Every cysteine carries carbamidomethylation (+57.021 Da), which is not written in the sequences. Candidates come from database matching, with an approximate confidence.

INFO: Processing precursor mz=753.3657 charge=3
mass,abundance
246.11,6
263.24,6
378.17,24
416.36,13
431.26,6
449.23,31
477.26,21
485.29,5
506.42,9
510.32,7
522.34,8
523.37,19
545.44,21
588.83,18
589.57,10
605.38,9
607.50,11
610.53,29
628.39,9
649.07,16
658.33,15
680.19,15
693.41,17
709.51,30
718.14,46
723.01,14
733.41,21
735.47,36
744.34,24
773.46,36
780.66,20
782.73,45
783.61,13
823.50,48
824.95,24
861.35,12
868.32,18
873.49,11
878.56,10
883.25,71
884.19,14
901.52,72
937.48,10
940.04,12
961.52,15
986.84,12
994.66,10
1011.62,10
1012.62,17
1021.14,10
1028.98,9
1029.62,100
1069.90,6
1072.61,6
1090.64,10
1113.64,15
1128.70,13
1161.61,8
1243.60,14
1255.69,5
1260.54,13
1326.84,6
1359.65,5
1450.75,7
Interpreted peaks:
523.37	y(5)
610.53	y(6)
709.51	y(7)
994.66	y(10)
718.14	y(14)^2
263.24	b(2)
449.23	b(4)
823.50	b(8)
937.48	b(9)
1450.75	b(14)
824.95	b(16)^2
506.42	y(5)-NH3
246.11	b(2)-NH3
431.26	b(4)-H2O
868.32	b(17)^2 or y(17)-H2O^2
Leading candidate: MMGEGFGINPTEGEVVSPIAGR[Label:13C(6)15N(4)]
How sure: 0.90
Mods: a heavy SILAC label on R22; Theoretical neutral mass: 2257.0747 Da; Mass error: +0.3 ppm; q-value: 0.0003

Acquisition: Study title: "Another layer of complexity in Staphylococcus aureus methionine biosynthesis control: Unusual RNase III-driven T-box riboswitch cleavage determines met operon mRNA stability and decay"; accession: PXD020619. The sample derives from Staphylococcus aureus subsp. aureus str. Newman. Sample details: strain: Newman; material: cells; medium: chemically defined medium without methionine; treatment: methionine addition after methionine deprivation; dose: 10 mM methionine. The peptides result from digestion with trypsin. Fragment masses are of low resolution, good to about 0.5 m/z.